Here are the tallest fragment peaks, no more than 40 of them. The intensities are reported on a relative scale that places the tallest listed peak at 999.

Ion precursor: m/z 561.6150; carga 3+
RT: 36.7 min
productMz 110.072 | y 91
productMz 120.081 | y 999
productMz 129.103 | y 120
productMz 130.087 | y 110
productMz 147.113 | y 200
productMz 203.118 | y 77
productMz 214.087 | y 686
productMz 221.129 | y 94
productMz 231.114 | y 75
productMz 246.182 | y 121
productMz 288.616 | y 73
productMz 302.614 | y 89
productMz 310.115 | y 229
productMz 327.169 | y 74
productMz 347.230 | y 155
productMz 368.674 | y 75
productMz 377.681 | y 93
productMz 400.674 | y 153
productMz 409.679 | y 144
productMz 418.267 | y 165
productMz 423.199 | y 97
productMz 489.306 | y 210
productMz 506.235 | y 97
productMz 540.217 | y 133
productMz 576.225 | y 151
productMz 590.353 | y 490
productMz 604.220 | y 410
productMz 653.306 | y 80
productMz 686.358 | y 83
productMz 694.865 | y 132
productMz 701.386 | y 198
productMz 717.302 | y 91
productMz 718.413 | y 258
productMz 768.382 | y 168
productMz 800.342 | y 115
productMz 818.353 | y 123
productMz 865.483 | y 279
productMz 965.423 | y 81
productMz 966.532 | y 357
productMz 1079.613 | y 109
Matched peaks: 110.072 (immonium H) | 120.081 (immonium F) | 129.103 (y1-H2O) | 130.087 (y1-NH3) | 147.113 (y1) | 231.114 (b2-CH4SO) | 246.182 (y2) | 302.614 (b5++) | 310.115 (internal DGH) | 347.230 (y3) | 400.674 (b7-H2O++) | 409.679 (b7++) | 418.267 (y4) | 423.199 (internal DGHI) | 489.306 (y5) | 576.225 (a5) | 590.353 (y6) | 604.220 (b5) | 653.306 (b6-CH4SO) | 694.865 (y13++) | 701.386 (y7-NH3) | 717.302 (b6) | 718.413 (y7) | 768.382 (y14++) | 800.342 (b7-H2O) | 818.353 (b7) | 865.483 (y8) | 965.423 (b8) | 966.532 (y9) | 1079.613 (y10)
ID: FM[Oxidation]DGHITFQTAATVK
Probability: 99%
Other possibilities: none found
Formula: C75H115N19O23S
Error: +5.8 ppm
Intensity explained: 80%
Organism: Homo sapiens
Precursor neutral mass: 1681.823 Da
Order not shown by the fragments: D3-H5

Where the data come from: Sample: Homo sapiens. Protease: trypsin. Precursors were fragmented using HCD.